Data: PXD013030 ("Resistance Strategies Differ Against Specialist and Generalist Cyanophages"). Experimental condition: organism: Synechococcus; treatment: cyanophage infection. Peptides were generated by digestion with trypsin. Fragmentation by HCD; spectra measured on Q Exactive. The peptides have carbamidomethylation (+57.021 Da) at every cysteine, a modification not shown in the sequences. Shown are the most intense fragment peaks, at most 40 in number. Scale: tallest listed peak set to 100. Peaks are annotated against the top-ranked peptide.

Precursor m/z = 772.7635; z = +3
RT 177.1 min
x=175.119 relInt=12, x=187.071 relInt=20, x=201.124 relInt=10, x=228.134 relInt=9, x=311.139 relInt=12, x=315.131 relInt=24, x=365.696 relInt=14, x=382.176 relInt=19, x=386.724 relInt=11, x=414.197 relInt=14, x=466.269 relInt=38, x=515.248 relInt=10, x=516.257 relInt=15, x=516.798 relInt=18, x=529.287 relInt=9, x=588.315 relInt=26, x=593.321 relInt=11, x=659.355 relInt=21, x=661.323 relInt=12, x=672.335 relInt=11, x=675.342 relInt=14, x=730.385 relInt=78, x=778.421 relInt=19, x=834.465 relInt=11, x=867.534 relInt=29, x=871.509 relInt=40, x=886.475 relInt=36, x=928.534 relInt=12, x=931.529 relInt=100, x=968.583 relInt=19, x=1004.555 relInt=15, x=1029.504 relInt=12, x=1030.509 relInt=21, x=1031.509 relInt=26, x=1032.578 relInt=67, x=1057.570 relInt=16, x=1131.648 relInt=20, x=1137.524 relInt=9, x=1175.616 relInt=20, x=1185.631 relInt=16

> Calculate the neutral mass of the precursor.
From (m/z − 1.00728) × 3 we get 2315.269 Da.

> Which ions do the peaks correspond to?
y8 931.529
y8++ 466.269
y9 +T 1032.578
y9++ 516.798
y10 +V 1131.648
b5 588.315
b6 +A 659.355
b7++ +L 386.724
b8 +V 871.509
b9 +G 928.534
b10 +E 1057.570
b10++ 529.287
b11 +Q 1185.631
b11++ 593.321
y8-CH4SO 867.534
y9-CH4SO 968.583
int(GE) 187.071
int(VT) 201.124
int(QV) 228.134
int(GEQ) 315.131
int(VGEQ) 414.197
int(PSM[Oxidation]LNL) 672.335

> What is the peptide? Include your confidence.
KM[Oxidation]ALQALVGEQVTPSM[Oxidation]LNLLK
Certainty: almost certain

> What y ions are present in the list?
y8, y9 and y10.

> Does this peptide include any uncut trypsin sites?
Total missed: 1 (after K1).